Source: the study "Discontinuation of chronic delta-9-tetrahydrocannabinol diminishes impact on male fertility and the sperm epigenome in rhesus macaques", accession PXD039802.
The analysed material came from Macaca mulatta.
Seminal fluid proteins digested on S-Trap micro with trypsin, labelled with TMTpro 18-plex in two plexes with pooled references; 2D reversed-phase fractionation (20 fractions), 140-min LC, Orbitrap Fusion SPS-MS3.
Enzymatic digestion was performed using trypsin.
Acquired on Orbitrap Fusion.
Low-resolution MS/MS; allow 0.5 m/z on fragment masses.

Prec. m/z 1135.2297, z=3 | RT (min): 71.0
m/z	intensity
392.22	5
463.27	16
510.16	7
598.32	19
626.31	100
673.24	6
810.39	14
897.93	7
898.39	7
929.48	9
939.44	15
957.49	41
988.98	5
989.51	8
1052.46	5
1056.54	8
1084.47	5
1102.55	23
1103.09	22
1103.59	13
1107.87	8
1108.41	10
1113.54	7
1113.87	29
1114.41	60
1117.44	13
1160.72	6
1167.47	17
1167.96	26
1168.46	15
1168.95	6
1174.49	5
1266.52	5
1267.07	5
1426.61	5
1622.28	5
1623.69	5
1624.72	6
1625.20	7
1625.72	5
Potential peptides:
#1 (+304.21)-M(+15.99)FTTAPDQ(+0.98)VDK(+304.21)EDEDFQESNK(+304.21) (low, 50%)
#2 (+304.21)-M(+15.99)FTTAPDQVDK(+304.21)EDEDFQESNK(+304.21) isolated at M+1 (very low, 10%)
The extra dalton could be deamidation or an isotope peak.
Observed mass: 3402.667 Da
Fragment assignments (top candidate):
b14++ 1117.44
b14-H2O++ or b14-NH3++ 1108.41
y6+ 1056.54
y14++ 1160.72
y11++ 988.98
b13++ 1052.46
b15++ 1174.49
y16++ 1266.52
b7+ 1084.47